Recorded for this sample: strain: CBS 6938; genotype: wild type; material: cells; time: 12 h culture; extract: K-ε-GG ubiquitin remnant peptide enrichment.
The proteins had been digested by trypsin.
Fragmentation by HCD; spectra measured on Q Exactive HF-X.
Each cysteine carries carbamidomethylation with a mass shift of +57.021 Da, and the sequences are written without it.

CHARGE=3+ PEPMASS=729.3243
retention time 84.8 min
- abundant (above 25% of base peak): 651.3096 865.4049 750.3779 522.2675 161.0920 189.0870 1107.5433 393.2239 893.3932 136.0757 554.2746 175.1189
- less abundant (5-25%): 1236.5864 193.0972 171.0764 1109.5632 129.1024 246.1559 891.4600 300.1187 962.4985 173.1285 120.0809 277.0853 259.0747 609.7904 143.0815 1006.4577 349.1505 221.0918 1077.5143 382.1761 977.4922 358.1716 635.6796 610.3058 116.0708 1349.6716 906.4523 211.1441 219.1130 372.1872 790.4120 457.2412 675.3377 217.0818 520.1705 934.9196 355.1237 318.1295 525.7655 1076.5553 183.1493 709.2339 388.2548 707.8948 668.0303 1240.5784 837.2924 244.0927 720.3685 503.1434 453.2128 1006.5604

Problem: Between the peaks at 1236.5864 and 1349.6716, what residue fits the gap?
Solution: Observed difference: 113.0852. Matching residue: leucine or isoleucine (L/I). Residue mass: 113.0841.

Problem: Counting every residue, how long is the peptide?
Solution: A total of 17 residues.

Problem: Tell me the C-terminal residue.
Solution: Arginine, written R.

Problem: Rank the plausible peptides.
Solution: TSEM[+15.9949]EDQLEK[+114.0429]DVEEFAR
Confidence in the match: 99%

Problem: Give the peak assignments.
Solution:
imm F 120.0809
a2 161.0920
b2-H2O 171.0764
y1 175.1189
b2 189.0870
int. SE 217.0818
int. FA 219.1130
int. DQ 244.0927
y2 246.1559
int. EM[+15.9949]-H2O 259.0747
int. EM[+15.9949] 277.0853
b3-H2O 300.1187
b3 318.1295
int. K[+114.0429]D 358.1716
int. EK[+114.0429] 372.1872
y3 393.2239
int. K[+114.0429]DV 457.2412
int. M[+15.9949]EDQ 520.1705
y4 522.2675
y8++ 554.2746
y9-H2O++ 609.7904
y5 651.3096
y10++ 675.3377
b6 709.2339
y6 750.3779
b7 837.2924
y7 865.4049
y14++ 934.9196
y8 1107.5433
y9 1236.5864
y10 1349.6716

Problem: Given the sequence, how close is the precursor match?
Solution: Theoretical m/z = 729.3233, thus error = +1.4 ppm.

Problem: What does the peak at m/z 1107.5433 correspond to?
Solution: The signal at m/z 1107.5433 corresponds to y8, namely the last 8 residues (KDVEEFAR), charge 1+.